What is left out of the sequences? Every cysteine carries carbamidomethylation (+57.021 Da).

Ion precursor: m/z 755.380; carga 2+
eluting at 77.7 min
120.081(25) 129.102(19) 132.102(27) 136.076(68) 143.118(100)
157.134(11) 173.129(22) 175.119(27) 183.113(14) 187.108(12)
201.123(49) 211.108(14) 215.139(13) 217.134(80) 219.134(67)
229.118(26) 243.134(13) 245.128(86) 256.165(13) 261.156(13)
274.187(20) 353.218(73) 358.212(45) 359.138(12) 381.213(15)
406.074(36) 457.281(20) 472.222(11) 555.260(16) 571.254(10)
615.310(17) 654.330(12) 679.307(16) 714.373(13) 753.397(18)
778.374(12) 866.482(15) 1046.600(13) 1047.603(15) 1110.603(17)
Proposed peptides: {"DLSPNM[Oxidation]ILEYVSL": 0.90}
Modifications: oxidation on M6
Formula: C67H108N14O23S
Monoisotopic mass: 1508.7432 Da
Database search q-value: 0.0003
Protein: Cytidine deaminase (cdd, B6EMI3)
Position in protein: 290-302
Order not shown by the fragments: D1-L2, S3-V11
Peak identities: 132.10 -> y1, 219.13 -> y2, 229.12 -> b2, 211.11 -> b2-18, 201.12 -> a2, 359.14 -> int(PNM[Oxidation]), 472.22 -> int(PNM[Oxidation]I), 136.08 -> immonium Y
Likely also present: QVGIPFIVVFM[Oxidation]NK/2 at m/z 754.42, with 261.16 -> y2, 555.26 -> y4, 654.33 -> y5, 753.40 -> y6, 866.48 -> y7, 1110.60 -> y9

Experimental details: Sample from Aliivibrio salmonicida LFI1238. Experimental condition: strain: LFI1238; medium: minimal medium with 1% beta-chitin as sole carbon source; time: mid-exponential phase. Enzyme: trypsin. Recorded with HCD fragmentation (instrument: Q Exactive).